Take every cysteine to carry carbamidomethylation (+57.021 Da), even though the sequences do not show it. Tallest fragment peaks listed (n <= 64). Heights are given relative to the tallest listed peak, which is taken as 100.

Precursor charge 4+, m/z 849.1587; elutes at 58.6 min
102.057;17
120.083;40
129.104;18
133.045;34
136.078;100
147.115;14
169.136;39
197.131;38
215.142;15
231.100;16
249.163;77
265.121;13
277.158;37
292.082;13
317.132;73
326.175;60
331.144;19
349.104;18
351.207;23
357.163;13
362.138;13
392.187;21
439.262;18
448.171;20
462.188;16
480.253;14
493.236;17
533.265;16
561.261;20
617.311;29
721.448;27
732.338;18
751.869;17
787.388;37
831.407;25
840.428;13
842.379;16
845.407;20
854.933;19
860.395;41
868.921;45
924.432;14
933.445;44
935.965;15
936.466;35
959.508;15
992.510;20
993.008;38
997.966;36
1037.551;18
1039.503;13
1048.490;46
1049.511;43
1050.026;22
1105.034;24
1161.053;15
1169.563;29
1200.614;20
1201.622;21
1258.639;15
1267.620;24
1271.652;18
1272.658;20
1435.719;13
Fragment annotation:
136.078	imm Y
249.163	a2
326.175	int PVE
1048.490	y18(2+)
868.921	y15(2+)
933.445	y16(2+)
860.395	b7
120.083	imm F
169.136	int PV-CO
197.131	int PV
787.388	y14(2+)
277.158	b2
997.966	y17(2+)
1169.563	y20(2+)
617.311	y5
831.407	y7
1267.620	y22(2+)
1105.034	y19(2+)
351.207	y3
392.187	b3
845.407	y22(3+)
439.262	int PVEL
129.104	y1-H2O
732.338	y6
751.869	y13(2+)
493.236	b4
102.057	imm E
231.100	int TE
842.379	b7-H2O
959.508	y8
215.142	int LT
480.253	y4
147.115	y1
924.432	y16-H2O(2+)
265.121	int TY
Best candidate: LYDTYGFPVELTEEYAEDEGLKVDHEGFK
ID confidence: 0.99
Modified residues: none
Chemical formula: C155H221N33O53
Mass error: +13.1 ppm
Source protein: Alanine--tRNA ligase (alaS, A0AAW8RDL1)
Position in protein: 397-425
Organism: Carnobacterium divergens
Order taken from the database: L1-Y2, Y5-F7, P8-V9, E17-L21, G27-F28

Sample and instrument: Recorded for this sample: material: bacterial cells; medium: meat simulation medium; time: exponential growth phase. Proteins were cut into peptides with trypsin. The measurements used Q Exactive HF-X as the mass spectrometer and HCD for fragmentation.